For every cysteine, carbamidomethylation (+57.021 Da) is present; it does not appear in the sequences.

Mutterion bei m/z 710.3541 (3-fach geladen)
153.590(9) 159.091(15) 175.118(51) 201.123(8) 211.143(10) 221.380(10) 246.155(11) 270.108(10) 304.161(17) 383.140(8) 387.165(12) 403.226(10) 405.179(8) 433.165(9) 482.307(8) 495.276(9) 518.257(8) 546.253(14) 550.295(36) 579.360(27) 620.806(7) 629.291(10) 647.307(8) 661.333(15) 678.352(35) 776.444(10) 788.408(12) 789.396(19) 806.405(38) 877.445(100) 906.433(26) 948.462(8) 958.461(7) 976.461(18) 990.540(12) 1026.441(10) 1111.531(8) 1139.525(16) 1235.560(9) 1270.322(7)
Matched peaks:
ion	m/z
y1	175.12
y2	304.16
y3	403.23
y4	550.30
y5	678.35
y6	806.41
y7	877.45
y8	990.54
b2	211.14
b5	546.25
b9	976.46
b10	1139.53
y5-NH3	661.33
y6-H2O	788.41
y6-NH3	789.40
a5	518.26
a9	948.46
a10	1111.53
internal PDG	270.11
Top candidate: LPDGYLTSEYIAQQFVER (prob. 0.99)
Modifications: none; Chemical formula: C97H145N23O31; Theoretical neutral mass: 2128.0477 Da; Matched intensity: 66%; Bonds covered: 11 of 17; Source protein: Uncharacterized protein (NITMOv2_0253, A0A0K2G7V1); Location: 39-56; Species: Nitrospira moscoviensis; Order not fixed by the main ion series: L1-P2, D3-Y5, L6-E9

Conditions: The sample originates from Nitrospira moscoviensis. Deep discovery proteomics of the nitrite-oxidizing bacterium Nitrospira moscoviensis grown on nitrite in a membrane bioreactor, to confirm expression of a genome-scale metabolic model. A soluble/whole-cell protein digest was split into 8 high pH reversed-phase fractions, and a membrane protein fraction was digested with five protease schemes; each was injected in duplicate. Sample conditions: run type: fraction series; strain: M-1; genome: NZ_CP011801.1; material: cells; medium: NOB mineral salts medium with nitrite; setting: membrane bioreactor, steady state; extract: soluble protein fraction, high pH reversed-phase fractionated; fraction: high pH fraction 8. Enzymatic digestion was performed using trypsin. MS instrument: Q Exactive.